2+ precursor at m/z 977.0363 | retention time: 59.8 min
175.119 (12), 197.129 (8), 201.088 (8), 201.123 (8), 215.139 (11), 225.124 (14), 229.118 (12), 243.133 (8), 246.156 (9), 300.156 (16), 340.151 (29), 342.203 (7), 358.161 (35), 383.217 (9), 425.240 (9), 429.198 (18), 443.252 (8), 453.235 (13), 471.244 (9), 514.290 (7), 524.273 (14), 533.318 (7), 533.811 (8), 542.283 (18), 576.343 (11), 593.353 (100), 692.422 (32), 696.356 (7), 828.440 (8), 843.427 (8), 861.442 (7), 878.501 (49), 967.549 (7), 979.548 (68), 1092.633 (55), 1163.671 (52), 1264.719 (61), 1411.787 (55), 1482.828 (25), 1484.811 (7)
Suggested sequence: ELDLAFTALTWVPLHAR
Certainty: 99%
Theoretical neutral mass: 1952.0520 Da
Intensity explained: 89%
Backbone bonds with an ion: 14 of 16
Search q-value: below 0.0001
Neutral mass: 1952.058 Da
Residues the ladder does not order: E1-L2, P13-L14
Ions assigned: 175.119 = y1, 246.156 = y2, 383.217 = y3, 593.353 = y5, 692.422 = y6, 878.501 = y7, 979.548 = y8, 1092.633 = y9, 1163.671 = y10, 1264.719 = y11, 1411.787 = y12, 1482.828 = y13, 243.133 = b2, 358.161 = b3, 471.244 = b4, 542.283 = b5, 861.442 = b8, 225.124 = b2-H2O, 340.151 = b3-H2O, 453.235 = b4-H2O, 524.273 = b5-H2O, 843.427 = b8-H2O, 215.139 = a2, 443.252 = a4, 514.290 = a5, 197.129 = int VP, 201.123 = int LD-CO, 229.118 = int LD, 300.156 = int DLA, 342.203 = int LDL

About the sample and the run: The origin of the sample is Frankia alni ACN14a. Digestion protease: trypsin. The data come from Q Exactive.